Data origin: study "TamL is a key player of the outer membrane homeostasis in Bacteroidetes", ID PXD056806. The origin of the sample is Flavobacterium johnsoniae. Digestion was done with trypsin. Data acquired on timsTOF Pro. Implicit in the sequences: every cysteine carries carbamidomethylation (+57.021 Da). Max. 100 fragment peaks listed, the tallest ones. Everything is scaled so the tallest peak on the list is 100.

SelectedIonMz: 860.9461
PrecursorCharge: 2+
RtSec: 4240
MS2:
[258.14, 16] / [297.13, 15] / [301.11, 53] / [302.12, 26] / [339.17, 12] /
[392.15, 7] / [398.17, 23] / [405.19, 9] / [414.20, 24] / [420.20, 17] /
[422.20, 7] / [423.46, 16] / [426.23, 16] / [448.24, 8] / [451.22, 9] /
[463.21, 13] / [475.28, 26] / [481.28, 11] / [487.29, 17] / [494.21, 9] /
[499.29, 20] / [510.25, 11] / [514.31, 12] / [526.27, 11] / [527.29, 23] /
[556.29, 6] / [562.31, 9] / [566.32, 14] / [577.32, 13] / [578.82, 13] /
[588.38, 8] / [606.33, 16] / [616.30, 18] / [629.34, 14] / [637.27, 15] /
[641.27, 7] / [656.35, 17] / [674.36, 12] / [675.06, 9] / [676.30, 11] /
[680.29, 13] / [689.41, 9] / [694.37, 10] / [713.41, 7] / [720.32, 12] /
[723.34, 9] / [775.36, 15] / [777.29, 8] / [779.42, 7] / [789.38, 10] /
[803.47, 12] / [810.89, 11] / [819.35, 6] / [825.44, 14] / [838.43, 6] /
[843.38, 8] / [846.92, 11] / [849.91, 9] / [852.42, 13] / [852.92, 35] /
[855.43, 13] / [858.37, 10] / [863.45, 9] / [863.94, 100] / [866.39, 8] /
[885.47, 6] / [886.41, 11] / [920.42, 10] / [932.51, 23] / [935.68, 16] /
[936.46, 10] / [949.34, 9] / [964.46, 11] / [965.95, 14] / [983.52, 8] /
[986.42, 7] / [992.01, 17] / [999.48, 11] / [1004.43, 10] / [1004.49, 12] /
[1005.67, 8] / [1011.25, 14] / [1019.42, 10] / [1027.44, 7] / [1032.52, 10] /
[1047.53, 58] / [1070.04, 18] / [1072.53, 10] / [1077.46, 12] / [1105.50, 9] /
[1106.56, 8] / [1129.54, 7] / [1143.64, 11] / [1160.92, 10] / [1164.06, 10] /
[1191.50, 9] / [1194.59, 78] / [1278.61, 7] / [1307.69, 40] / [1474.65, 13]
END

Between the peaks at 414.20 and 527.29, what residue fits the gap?
The gap equals 113.09 and corresponds to leucine or isoleucine (L/I), which has a residue mass of 113.08.

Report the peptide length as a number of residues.
15 residues in total.

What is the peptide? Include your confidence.
GNEIIFDENTLNITK, confident

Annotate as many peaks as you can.
301.11 is b3+, 414.20 is b4+, 475.28 is y4+, 499.29 is a5+, 510.25 is b5-NH3+, 527.29 is b5+, 588.38 is y5+, 656.35 is b6-H2O+, 674.36 is b6+, 689.41 is y6+, 789.38 is b7+, 803.47 is y7+, 852.42 is prec-NH3++, 932.51 is y8+, 1047.53 is y9+, 1194.59 is y10+, 1307.69 is y11+

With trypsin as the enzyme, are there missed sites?
Missed cleavages: none.

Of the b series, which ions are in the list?
b3, b4, b5, b6 and b7.

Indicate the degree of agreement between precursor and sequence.
Calc. m/z 860.9412, error +5.6 ppm.